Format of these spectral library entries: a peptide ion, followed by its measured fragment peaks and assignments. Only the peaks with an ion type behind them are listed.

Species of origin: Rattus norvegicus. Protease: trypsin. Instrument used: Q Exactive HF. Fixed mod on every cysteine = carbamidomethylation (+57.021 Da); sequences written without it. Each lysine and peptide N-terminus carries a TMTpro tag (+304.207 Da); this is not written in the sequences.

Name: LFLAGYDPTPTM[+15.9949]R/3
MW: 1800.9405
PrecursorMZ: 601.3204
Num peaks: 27
120.081 20 imm. F
136.076 79 imm. Y
171.113 16 internal PT-CO
175.119 12 y1
193.097 22 internal GY-CO
199.108 11 internal PT
221.092 9 internal GY
279.097 10 internal YD
305.214 13 cleaved tag
390.303 11 a1
418.298 55 b1
456.256 30 y4-CH4SO
520.255 43 y4
537.372 7 a2
557.304 8 y5-CH4SO
565.367 79 b2
621.302 8 y5
650.456 9 a3
654.356 100 y6-CH4SO
678.451 68 b3
718.355 59 y6
749.488 32 b4
769.384 12 y7-CH4SO
806.509 47 b5
833.382 8 y7
989.466 7 y9-CH4SO
1084.600 11 b7
Reliability: almost certain